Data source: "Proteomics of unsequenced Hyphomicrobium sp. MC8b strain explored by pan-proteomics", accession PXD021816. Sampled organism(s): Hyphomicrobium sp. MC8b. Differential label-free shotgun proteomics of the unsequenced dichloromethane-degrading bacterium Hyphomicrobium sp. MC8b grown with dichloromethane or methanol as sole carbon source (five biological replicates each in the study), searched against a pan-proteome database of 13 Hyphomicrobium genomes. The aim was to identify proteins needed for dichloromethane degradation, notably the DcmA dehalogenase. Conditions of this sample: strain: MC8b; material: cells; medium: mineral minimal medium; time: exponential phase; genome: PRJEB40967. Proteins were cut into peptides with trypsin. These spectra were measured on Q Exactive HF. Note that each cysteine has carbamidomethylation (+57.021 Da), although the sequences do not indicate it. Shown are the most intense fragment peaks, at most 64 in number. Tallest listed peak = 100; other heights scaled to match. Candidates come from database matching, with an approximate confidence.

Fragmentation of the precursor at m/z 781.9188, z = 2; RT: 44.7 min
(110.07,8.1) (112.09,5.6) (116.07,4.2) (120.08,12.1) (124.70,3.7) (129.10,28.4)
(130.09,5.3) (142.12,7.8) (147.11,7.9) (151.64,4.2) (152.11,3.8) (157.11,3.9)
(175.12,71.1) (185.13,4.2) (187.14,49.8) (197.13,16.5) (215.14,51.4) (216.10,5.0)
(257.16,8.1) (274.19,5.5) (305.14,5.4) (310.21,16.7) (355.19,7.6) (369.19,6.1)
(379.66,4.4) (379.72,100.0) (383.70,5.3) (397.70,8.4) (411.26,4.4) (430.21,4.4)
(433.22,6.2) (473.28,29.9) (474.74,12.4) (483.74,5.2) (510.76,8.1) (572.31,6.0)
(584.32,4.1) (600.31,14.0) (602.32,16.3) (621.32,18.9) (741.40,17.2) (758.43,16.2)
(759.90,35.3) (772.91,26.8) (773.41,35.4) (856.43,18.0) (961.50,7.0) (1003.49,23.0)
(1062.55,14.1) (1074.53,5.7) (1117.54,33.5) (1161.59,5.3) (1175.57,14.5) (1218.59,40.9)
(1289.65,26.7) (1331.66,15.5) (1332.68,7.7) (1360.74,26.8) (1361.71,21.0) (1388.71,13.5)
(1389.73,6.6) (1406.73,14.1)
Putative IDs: {"LTITNFDREAQVR": "99%"}
Mods: none
Chemical formula: C67H111N21O22
Cleavages seen: 8 of 12
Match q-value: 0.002
Labelled peaks: y6^2+ = 379.72; y1 = 175.12; b2 = 215.14; a2 = 187.14; y10-NH3 = 1218.59; prec-NH3^2+ = 773.41; y9-NH3 = 1117.54; y4 = 473.28; prec-H2O^2+ = 772.91; b11 = 1289.65; y8-NH3 = 1003.49; y7-NH3 = 856.43; y6-NH3 = 741.40; b3-H2O = 310.21; b2-H2O = 197.13; y5 = 602.32; y6 = 758.43; y11-NH3 = 1331.66; b12 = 1388.71; Imm-F = 120.08; y8^2+ = 510.76; y2-NH3 = 257.16; b8 = 961.50; Imm-R-NH3 = 112.09; y2 = 274.19; b10 = 1161.59; int. TN = 216.10; b4-H2O = 411.26; y5-H2O = 584.32; y1-H2O = 157.11